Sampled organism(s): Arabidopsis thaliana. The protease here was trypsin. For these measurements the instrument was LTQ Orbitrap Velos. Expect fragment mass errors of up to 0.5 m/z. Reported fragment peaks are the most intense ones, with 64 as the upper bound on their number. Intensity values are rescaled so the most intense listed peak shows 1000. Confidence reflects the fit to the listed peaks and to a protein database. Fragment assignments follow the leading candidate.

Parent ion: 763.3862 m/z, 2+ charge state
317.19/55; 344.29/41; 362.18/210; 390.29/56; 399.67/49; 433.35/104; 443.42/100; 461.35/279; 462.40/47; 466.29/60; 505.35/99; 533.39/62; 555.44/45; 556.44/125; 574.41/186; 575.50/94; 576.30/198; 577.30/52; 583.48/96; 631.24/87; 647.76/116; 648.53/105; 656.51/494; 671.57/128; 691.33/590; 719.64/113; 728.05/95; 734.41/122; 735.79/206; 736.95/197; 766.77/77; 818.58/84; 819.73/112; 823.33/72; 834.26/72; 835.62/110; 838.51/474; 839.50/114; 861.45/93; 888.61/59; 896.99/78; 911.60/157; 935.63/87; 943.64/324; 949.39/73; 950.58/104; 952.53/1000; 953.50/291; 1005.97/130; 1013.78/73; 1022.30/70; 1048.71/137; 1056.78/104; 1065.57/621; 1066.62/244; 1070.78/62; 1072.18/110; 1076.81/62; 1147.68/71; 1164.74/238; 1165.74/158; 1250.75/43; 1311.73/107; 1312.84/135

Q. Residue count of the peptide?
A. Length: 13 residues.

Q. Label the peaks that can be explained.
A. 390.29 is y3 +NTR | 505.35 is y4 +D | 576.30 is y5 +A | 691.33 is y6 +D | 838.51 is y7 +F | 952.53 is y8 +N | 1065.57 is y9 +I | 533.39 is y9(2+) | 1164.74 is y10 +V | 1311.73 is y11 +F | 656.51 is y11(2+) | 362.18 is b3 +TLF | 461.35 is b4 +V | 574.41 is b5 +I | 835.62 is b7 +NF | 950.58 is b8 +D | 1250.75 is b11 +ADN | 1147.68 is y10-NH3 | 344.29 is b3-H2O | 443.42 is b4-H2O | 556.44 is b5-H2O | 818.58 is b7-NH3 | 433.35 is a4 | 462.40 is b4 iso1 | 575.50 is b5 iso1 | 577.30 is y5 iso1 | 839.50 is y7 iso1 | 953.50 is y8 iso1 | 1066.62 is y9 iso1 | 1165.74 is y10 iso1

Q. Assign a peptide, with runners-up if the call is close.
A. TLFVINFDADNTR - 0.99

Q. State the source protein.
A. Serine/arginine-rich splicing factor RS40 (RS40, P92965), residues 98 to 110; the same sequence is also encoded elsewhere (other genes: 4).